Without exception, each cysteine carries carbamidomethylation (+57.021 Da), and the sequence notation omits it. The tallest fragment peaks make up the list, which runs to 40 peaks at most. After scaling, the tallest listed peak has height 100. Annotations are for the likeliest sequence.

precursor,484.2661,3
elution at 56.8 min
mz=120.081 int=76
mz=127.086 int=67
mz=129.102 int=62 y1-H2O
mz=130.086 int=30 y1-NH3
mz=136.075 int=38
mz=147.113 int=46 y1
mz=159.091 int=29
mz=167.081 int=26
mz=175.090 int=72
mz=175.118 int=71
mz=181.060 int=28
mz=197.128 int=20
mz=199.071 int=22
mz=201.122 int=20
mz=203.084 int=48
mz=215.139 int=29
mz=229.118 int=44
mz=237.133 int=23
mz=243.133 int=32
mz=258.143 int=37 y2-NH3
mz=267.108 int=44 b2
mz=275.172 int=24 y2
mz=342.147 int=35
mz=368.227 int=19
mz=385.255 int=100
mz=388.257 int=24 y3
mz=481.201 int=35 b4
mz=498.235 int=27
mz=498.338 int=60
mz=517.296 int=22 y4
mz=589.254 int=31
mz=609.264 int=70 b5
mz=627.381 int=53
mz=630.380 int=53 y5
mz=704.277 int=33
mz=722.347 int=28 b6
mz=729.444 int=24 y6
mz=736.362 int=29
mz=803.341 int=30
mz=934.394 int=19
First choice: HEVDQLVLELQK
Match probability: 99%
Modified residues: none
Formula: C64H107N17O21
Calculated mass: 1449.7827 Da
Bonds covered: 9 of 11
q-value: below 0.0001
Species: Mus musculus
Residues whose order the peaks leave open: H1-E2, V3-D4

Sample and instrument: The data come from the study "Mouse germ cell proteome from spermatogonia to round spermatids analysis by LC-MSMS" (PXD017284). This one is from Mus musculus. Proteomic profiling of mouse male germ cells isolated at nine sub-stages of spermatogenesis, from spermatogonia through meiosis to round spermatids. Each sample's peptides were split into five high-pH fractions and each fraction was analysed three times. Experimental condition: material: male germ cells; time: round spermatids; fraction: fraction 1. Proteins were digested with trypsin. Recorded with HCD fragmentation (instrument: Q Exactive HF).